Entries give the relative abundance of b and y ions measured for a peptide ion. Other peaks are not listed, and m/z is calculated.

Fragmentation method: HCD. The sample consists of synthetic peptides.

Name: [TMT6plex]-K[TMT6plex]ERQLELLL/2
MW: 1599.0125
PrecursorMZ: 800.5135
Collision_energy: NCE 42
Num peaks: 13
132.102 4 y1
245.186 8 y2
487.313 5 y4
500.819 8 b4(2+)
557.361 10 b5(2+)
587.428 7 b1
621.882 100 b6(2+)
678.424 23 b7(2+)
716.471 5 b2
734.966 10 b8(2+)
884.556 11 y7
1013.599 4 y8
1242.757 5 b6

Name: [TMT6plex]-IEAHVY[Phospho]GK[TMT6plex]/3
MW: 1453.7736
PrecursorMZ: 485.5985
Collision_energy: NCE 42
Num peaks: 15
340.700 26 b4(2+)
343.254 19 b1
376.276 13 y1
388.201 4 y4(2+)
390.234 2 b5(2+)
433.297 45 y2
456.731 8 y5(2+)
472.297 82 b2
492.249 2 y6(2+)
511.749 3 b6(2+)
543.334 100 b3
676.327 44 y3
680.393 18 b4
775.395 13 y4
779.461 2 b5

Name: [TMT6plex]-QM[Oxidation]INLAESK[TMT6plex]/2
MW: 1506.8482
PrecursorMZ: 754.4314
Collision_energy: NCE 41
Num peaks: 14
358.229 100 b1
376.276 37 y1
463.308 77 y2
505.264 21 b2
592.350 42 y3
618.348 7 b3
663.387 56 y4
732.391 14 b4
776.472 30 y5
845.475 9 b5
890.514 44 y6
916.512 2 b6
1003.599 21 y7
1045.555 2 b7

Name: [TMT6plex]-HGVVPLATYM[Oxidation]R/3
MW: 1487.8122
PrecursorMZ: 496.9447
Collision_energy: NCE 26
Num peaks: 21
175.119 3 y1
212.629 2 b2(2+)
262.163 24 b3(2+)
293.636 1 y4(2+)
311.697 30 b4(2+)
322.154 1 y2
360.224 16 b5(2+)
367.229 3 b1
416.766 6 b6(2+)
424.251 12 b2
434.223 79 y7(2+)
452.284 2 b7(2+)
483.758 5 y8(2+)
485.218 7 y3
523.319 81 b3
586.265 19 y4
622.387 100 b4
657.302 48 y5
770.387 18 y6
832.524 2 b6
867.439 55 y7

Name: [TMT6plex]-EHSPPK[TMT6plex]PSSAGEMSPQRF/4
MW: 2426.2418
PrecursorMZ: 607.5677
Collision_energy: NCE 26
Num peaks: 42
166.086 4 y1
248.639 4 b2(2+)
274.153 21 y4(2+)
292.156 18 b3(2+)
317.669 13 y5(2+)
322.187 3 y2
340.682 5 b4(2+)
378.894 16 b6(3+)
383.189 10 y6(2+)
440.255 7 b8(3+)
450.246 2 y3
469.266 8 b9(3+)
476.221 2 y8(2+)
492.945 24 b10(3+)
496.272 17 b2
511.952 19 b11(3+)
547.299 67 y4
554.967 100 b12(3+)
567.837 59 b6(2+)
583.304 45 b3
598.647 57 b13(3+)
615.656 77 y15(3+)
627.657 49 b14(3+)
634.331 53 y5
644.666 12 y16(3+)
647.298 17 y12(2+)
659.880 5 b8(2+)
703.396 6 b9(2+)
738.914 18 b10(2+)
765.371 28 y6
767.425 9 b11(2+)
825.927 3 y13(2+)
831.946 40 b12(2+)
874.454 17 y14(2+)
894.414 5 y7
897.466 10 b13(2+)
922.980 13 y15(2+)
940.982 3 b14(2+)
951.435 13 y8
1022.472 2 y9
1109.504 2 y10
1293.589 4 y12

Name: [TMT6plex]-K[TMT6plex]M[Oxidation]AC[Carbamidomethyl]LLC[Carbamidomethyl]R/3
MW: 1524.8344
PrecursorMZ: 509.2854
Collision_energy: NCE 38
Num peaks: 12
175.119 100 y1
294.218 36 b1(2+)
335.150 10 y2
367.735 6 b2(2+)
403.254 8 b3(2+)
448.234 14 y3
483.269 44 b4(2+)
539.811 31 b5(2+)
561.318 20 y4
596.353 17 b6(2+)
721.348 17 y5
792.385 22 y6

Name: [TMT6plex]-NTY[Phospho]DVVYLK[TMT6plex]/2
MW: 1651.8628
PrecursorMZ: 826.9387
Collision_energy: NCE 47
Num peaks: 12
344.213 97 b1
376.276 89 y1
445.261 35 b2
489.360 34 y2
652.423 26 y3
688.290 8 b3
751.492 8 y4
803.317 100 b4
850.560 4 y5
902.386 18 b5
965.587 2 y6
1001.454 7 b6

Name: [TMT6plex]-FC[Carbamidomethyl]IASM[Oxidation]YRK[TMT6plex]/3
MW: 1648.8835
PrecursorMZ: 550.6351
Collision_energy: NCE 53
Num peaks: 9
266.692 4 y2(2+)
348.224 8 y3(2+)
376.276 64 y1
377.239 79 b1
537.269 100 b2
650.353 25 b3
721.390 15 b4
808.422 7 b5
1274.622 2 b8

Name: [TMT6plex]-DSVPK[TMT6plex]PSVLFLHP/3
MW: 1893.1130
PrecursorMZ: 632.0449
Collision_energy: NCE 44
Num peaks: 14
116.071 17 y1
253.130 10 y2
345.197 18 b1
432.229 21 b2
493.308 62 b5(2+)
513.282 3 y4
531.298 33 b3
585.350 67 b7(2+)
628.350 2 b4
634.884 100 b8(2+)
682.419 3 y10(2+)
691.426 80 b9(2+)
764.961 17 b10(2+)
985.608 3 b5

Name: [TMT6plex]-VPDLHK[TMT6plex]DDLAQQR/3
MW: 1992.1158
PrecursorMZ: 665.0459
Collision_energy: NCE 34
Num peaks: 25
175.119 25 y1
303.178 5 y2
329.239 100 b1
426.291 1 b2
431.236 3 y3
502.273 5 y4
541.318 58 b3
574.863 7 b6(2+)
601.838 12 y8(2+)
615.357 53 y5
632.377 21 b7(2+)
654.402 8 b4
670.368 14 y9(2+)
689.890 44 b8(2+)
726.910 78 y10(2+)
730.384 23 y6
746.432 7 b9(2+)
781.951 8 b10(2+)
784.423 3 y11(2+)
791.461 5 b5
832.950 100 y12(2+)
845.411 8 y7
845.980 6 b11(2+)
910.009 9 b12(2+)
1202.669 1 y8

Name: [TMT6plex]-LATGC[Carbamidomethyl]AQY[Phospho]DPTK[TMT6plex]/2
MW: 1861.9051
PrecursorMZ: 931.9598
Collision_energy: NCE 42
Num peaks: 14
343.254 50 b1
376.276 41 y1
414.291 35 b2
477.323 11 y2
515.339 15 b3
572.361 10 b4
574.376 100 y3
689.403 5 y4
732.391 13 b5
803.428 7 b6
931.487 8 b7
1174.516 1 b8
1289.543 4 b9
1291.559 1 y8

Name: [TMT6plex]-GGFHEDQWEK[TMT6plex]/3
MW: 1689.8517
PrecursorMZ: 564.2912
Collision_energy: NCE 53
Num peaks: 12
287.192 13 b1
314.674 11 b4(2+)
344.213 78 b2
376.276 26 y1
379.195 4 b5(2+)
436.709 6 b6(2+)
491.282 100 b3
505.318 19 y2
628.340 6 b4
691.398 3 y3
757.383 1 b5
872.410 2 b6